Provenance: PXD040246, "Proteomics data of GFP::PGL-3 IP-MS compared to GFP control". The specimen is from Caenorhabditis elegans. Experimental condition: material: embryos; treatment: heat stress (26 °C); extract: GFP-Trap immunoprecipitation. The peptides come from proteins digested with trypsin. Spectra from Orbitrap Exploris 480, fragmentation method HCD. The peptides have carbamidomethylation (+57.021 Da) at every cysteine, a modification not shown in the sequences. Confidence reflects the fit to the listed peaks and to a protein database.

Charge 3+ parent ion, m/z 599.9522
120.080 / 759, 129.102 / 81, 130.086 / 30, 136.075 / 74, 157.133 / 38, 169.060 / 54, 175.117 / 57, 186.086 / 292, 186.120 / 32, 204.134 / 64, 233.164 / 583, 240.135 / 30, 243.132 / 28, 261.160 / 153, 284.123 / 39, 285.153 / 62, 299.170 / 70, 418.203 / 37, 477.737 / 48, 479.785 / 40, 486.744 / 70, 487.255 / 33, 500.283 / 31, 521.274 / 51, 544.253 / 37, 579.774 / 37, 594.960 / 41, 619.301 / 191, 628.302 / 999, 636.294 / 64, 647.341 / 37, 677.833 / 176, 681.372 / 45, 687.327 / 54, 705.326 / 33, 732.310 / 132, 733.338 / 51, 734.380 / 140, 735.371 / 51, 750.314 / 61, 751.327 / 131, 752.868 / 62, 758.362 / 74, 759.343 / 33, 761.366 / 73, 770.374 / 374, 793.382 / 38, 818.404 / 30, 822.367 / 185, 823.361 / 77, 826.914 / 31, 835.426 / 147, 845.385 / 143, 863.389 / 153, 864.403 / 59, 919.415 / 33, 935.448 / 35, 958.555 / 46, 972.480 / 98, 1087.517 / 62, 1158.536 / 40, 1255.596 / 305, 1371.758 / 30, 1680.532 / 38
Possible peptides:
1. EGQPHSGGILADDM(+15.99)GLGK (0.90)
Calculated monoisotopic mass: 1796.8363 Da; Mass error: -0.9 ppm; Explained intensity: 18%; Bonds covered: 7 of 17; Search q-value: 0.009; Order not fixed by the main ion series: E1-G8, M14-L16, G17-K18
Identified fragments:
  204.134 y2
  521.274 y5
  636.294 y6
  751.327 y7
  822.367 y8
  935.448 y9
  750.314 b8
  863.389 b9
  129.102 y1-H2O
  130.086 y1-NH3
  687.327 y7-CH4SO
  758.362 y8-CH4SO
  169.060 b2-H2O
  732.310 b8-H2O
  845.385 b9-H2O